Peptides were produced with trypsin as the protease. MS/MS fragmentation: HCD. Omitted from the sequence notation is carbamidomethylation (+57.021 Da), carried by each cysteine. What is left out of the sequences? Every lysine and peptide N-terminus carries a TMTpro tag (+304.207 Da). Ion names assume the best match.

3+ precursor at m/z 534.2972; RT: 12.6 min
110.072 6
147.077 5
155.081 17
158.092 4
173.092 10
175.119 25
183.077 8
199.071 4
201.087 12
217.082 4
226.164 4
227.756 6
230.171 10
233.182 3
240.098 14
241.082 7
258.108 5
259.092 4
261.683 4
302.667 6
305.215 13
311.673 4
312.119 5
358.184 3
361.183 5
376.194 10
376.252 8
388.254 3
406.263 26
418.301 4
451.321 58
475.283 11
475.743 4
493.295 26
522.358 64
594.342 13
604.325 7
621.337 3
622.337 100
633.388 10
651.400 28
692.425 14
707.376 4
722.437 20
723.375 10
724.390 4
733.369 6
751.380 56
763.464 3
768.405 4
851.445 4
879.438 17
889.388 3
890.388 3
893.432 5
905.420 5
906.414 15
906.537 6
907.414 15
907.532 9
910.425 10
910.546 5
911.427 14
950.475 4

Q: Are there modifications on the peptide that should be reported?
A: Modifications to report: none.

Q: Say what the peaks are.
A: 173.092 is internal AE-CO, 183.077 is internal AE-H2O, 199.071 is internal SE-H2O, 201.087 is internal AE, 217.082 is internal SE, 226.164 is y1 2+, 240.098 is internal EQ-H2O, 241.082 is internal EE-H2O, 258.108 is internal EQ, 259.092 is internal EE, 261.683 is y2 2+, 305.215 is cleaved tag, 406.263 is b1, 451.321 is y1, 475.283 is b2-H2O, 493.295 is b2, 522.358 is y2, 594.342 is a3, 604.325 is b3-H2O, 622.337 is b3, 633.388 is y3-H2O, 651.400 is y3, 722.437 is y4, 733.369 is b4-H2O, 751.380 is b4, 851.445 is a5, 879.438 is b5, 950.475 is b6

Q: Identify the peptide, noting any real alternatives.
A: TSEEQAEAK
Confidence: fairly high
Could also be: -

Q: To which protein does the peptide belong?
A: Geranylgeranyl transferase type-2 subunit alpha (RABGGTA, Q92696), residues 9 to 17.